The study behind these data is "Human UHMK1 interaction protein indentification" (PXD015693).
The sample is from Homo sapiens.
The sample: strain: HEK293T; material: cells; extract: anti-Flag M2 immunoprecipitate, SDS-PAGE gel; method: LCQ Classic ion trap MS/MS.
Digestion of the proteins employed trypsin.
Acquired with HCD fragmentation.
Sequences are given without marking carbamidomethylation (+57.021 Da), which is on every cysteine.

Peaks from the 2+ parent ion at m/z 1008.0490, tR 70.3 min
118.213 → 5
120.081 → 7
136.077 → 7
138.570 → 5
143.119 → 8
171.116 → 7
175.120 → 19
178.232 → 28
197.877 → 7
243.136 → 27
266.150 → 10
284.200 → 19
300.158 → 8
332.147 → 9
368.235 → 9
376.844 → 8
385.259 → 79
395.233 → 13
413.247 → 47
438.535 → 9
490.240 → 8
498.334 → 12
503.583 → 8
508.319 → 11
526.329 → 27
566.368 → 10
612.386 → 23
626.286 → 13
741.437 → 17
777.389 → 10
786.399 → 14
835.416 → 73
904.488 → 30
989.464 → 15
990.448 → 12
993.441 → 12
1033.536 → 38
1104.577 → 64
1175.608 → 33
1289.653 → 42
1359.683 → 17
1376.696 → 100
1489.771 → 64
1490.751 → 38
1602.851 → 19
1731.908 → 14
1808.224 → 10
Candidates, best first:
1) GLIEIISNAAEYENIPIR | very strong
PTMs: none | Molecular formula: C90H147N23O29 | Calculated monoisotopic mass: 2014.0735 Da | Precursor mass error: +4.9 ppm | Explained intensity: 70% | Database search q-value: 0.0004 | From protein: U5 small nuclear ribonucleoprotein 200 kDa helicase (SNRNP200, O75643) | Residues whose order the peaks leave open: G1-L2, P16-I17
Peak annotations:
118.213 → 5 unknown
120.081 → 7 unknown
136.077 → 7 imm Y
138.570 → 5 unknown
143.119 → 8 a2+
171.116 → 7 b2+
175.120 → 19 y1+
178.232 → 28 unknown
197.877 → 7 unknown
243.136 → 27 IE internal
266.150 → 10 unknown
284.200 → 19 b3+
300.158 → 8 unknown
332.147 → 9 unknown
368.235 → 9 y3-NH3+
376.844 → 8 unknown
385.259 → 79 y3+
395.233 → 13 b4-H2O+
413.247 → 47 b4+
438.535 → 9 unknown
490.240 → 8 unknown
498.334 → 12 y4+
503.583 → 8 unknown
508.319 → 11 b5-H2O+
526.329 → 27 b5+
566.368 → 10 unknown
612.386 → 23 y5+
626.286 → 13 unknown
741.437 → 17 y6+
777.389 → 10 unknown
786.399 → 14 unknown
835.416 → 73 unknown
904.488 → 30 y7+
989.464 → 15 unknown
990.448 → 12 unknown
993.441 → 12 unknown
1033.536 → 38 y8+
1104.577 → 64 y9+
1175.608 → 33 y10+
1289.653 → 42 y11+
1359.683 → 17 y12-NH3+
1376.696 → 100 y12+
1489.771 → 64 y13+
1490.751 → 38 unknown
1602.851 → 19 y14+
1731.908 → 14 y15+
1808.224 → 10 unknown